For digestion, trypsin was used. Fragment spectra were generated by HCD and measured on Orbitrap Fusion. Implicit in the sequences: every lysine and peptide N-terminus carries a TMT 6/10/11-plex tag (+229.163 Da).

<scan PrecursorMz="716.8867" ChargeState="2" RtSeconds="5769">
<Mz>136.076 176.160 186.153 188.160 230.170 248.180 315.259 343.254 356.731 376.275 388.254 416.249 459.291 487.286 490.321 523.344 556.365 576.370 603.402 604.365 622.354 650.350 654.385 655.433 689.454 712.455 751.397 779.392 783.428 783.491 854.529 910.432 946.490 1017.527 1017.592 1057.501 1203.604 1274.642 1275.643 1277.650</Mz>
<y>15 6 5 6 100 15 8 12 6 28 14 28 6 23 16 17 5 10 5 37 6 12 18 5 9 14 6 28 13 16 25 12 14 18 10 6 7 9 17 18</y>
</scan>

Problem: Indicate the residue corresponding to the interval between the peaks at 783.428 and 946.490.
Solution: A residue mass of 163.063, that of tyrosine (Y), matches the observed gap of 163.062.

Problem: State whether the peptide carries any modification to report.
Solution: No, there is none to report.

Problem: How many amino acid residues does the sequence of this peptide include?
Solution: 7 amino acid residues.

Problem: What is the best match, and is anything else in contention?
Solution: WAYEMFK
Estimated confidence: very high
Competing matches: none

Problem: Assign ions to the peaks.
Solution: 136.08: imm Y; 230.17: cleaved tag; 376.28: y1; 388.25: a1; 416.25: b1; 459.29: a2; 487.29: b2; 523.34: y2; 622.35: a3; 650.35: b3; 654.39: y3; 751.40: a4; 779.39: b4; 783.43: y4; 910.43: b5; 946.49: y5; 1017.53: y6; 1057.50: b6

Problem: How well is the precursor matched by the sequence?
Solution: Since the calculated m/z is 716.8886, the error works out to -2.6 ppm.

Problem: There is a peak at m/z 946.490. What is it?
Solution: m/z 946.490, ion y5, the last 5 residues (YEMFK), charge 1+.

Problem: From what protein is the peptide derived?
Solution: Acetyl-CoA carboxylase, isoform A (Acc, A1Z784), residues 282 to 288; number of other genes with the same peptide: 1.